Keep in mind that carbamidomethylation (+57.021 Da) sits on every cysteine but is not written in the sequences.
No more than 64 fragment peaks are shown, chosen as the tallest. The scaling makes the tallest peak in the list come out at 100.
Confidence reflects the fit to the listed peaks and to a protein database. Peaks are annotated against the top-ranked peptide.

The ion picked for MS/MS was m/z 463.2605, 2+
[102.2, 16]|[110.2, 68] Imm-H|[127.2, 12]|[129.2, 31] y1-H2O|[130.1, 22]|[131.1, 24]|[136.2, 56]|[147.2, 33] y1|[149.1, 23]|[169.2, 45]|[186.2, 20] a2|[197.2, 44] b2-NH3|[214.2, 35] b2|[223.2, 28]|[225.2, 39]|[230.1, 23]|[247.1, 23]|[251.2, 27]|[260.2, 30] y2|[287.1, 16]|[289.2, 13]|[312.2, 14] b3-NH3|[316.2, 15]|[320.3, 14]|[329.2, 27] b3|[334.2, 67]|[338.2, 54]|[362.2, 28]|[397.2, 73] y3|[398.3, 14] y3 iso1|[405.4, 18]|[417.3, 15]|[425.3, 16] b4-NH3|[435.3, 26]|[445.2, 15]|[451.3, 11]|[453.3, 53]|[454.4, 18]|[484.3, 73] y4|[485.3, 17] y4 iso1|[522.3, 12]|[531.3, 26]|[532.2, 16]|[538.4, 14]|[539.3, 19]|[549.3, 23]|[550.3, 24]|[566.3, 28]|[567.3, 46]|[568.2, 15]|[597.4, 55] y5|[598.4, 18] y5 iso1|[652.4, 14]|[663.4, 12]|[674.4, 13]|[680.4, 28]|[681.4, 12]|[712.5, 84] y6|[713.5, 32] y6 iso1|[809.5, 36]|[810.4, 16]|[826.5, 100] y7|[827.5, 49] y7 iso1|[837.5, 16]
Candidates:
* VNDLSHIK (very strong)
Intensity explained: 44%; Cleavages seen: 7 of 7; From protein: GTP-binding protein, putative (Tb10.6k15.3230, Q38AM0); Position in protein: 67-74; Protein's organism: Trypanosoma brucei; Observed mass: 924.506 Da; Stretches of unproven order: none

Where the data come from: The sample was obtained from Trypanosoma brucei. Recorded for this sample: strain: procyclic form 29-13; material: mitochondrial extract; extract: streptavidin pulldown of biotinylated proteins; genotype: RESC6-TurboID, RESC14 RNAi. Protease for the digest: trypsin. Instrument: Orbitrap Fusion Lumos (fragmentation by HCD). Fragment masses are of low resolution, good to about 0.5 m/z.